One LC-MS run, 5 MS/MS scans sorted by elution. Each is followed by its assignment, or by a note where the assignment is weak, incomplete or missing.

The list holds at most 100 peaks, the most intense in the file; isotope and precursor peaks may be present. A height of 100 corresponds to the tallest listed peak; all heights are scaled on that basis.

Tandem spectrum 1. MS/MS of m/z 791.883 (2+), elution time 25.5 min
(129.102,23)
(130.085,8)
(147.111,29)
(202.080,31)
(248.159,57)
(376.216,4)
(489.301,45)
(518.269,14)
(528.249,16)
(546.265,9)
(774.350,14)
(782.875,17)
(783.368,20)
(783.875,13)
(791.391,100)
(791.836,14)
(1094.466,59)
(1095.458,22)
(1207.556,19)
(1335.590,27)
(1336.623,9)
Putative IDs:
1. SNYSELREDIQTK	high, 90%
Formula: C66H107N19O26 | Share of listed intensity explained: 63% | Residues the ladder does not order: S1-N2, Y3-D9
Peaks accounted for:
129.102 y1-H2O
130.085 y1-NH3
147.111 y1
202.080 b2
248.159 y2
376.216 y3
489.301 y4
782.875 prec-H2O++
783.368 prec-NH3++
783.875 prec-NH3++ 13C
1094.466 b9
1095.458 b9 13C
1207.556 b10

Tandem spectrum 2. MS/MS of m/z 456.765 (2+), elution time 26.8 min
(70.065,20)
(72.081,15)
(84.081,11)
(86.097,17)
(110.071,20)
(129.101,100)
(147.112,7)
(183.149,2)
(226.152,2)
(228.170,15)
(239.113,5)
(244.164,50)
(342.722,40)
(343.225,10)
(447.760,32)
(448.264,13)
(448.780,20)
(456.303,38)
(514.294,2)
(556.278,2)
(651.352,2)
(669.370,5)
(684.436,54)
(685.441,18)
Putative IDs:
1. HTAFVIPK	high, 90%
Formula: C44H69N11O10 | Share of listed intensity explained: 60% | Residues the ladder does not order: H1-T2, A3-V5
Peaks accounted for:
70.065 imm(P)
72.081 imm(V)
84.081 imm(K-NH3)
86.097 imm(L/I)
110.071 imm(H)
129.101 y1-H2O
147.112 y1
226.152 y2-H2O
239.113 b2
244.164 y2
447.760 prec-H2O++
448.264 prec-H2O++ 13C
556.278 b5
651.352 b6-H2O
669.370 b6

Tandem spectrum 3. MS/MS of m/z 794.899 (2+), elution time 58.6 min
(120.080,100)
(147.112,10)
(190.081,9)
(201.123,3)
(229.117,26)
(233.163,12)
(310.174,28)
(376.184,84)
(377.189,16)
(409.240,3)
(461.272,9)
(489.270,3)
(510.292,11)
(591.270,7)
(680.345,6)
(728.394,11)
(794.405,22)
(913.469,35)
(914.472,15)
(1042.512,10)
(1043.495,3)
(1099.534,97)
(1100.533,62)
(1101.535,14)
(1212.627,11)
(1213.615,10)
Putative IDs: no peptide assigned

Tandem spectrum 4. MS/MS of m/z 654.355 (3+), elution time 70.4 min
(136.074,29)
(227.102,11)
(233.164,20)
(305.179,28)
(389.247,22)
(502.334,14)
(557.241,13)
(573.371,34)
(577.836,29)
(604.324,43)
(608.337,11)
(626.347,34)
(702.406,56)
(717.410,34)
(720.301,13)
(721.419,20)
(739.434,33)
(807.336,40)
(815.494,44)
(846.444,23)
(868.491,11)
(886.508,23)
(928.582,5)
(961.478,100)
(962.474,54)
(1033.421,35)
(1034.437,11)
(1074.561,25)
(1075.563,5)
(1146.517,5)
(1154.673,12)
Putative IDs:
1. EKAPSIIFIDELDAIGTK as its M+1 isotope	high, 90%
Formula: C89H146N20O29 | Share of listed intensity explained: 53% | Residues the ladder does not order: E1-I6, D13-I15, G16-K18
Peaks accounted for:
305.179 y3
604.324 y6
608.337 b6-H2O
626.347 b6
717.410 y7
721.419 b7-H2O
739.434 b7
846.444 y8
868.491 b8-H2O
886.508 b8
961.478 y9
962.474 y9 13C
1074.561 y10
1075.563 y10 13C

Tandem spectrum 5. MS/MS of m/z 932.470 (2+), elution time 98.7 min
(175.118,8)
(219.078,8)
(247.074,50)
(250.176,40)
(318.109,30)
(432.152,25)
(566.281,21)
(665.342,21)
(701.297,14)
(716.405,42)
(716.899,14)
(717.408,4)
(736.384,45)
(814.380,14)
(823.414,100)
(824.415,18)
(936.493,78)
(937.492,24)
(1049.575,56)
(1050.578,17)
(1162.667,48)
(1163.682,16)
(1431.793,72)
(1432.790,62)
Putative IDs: not identified

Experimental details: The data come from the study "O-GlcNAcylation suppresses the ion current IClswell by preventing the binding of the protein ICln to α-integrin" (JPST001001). Taxon: Homo sapiens. Proteolytic enzyme: trypsin. For these measurements the instrument was Q Exactive.